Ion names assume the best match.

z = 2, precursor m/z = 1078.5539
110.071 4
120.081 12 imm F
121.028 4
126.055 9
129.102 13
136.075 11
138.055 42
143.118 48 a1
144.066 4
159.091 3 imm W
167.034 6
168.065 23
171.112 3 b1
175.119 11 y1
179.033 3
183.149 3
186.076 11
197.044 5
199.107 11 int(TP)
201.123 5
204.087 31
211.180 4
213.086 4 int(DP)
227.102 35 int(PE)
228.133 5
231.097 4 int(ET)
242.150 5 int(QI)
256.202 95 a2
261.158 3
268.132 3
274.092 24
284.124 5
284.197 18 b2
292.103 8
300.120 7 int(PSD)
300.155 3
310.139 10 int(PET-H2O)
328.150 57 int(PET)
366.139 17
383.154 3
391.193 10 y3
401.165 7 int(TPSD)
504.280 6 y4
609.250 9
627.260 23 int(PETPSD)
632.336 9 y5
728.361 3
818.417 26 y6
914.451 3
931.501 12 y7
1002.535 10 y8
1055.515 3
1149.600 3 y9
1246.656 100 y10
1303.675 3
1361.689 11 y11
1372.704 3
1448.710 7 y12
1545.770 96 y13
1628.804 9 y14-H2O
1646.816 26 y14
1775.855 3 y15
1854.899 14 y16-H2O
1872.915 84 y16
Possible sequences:
1. [Carbamidomethyl]-LLPETPSDPFAIWQITDR (confidence 90%)
Formula: C99H150N24O30
Bond coverage: 16 of 17
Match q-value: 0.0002
Measured neutral mass: 2155.093 Da
Order not fixed by the main ion series: T16-D17

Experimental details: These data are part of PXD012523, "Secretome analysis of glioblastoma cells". The sample is from Homo sapiens. Sample conditions: strain: LN308 glioblastoma cell line; material: conditioned medium (secretome); medium: serum-free DMEM; extract: ethanol-precipitated proteins, tryptic digest. Proteolysis: trypsin. Acquisition was done on Q Exactive.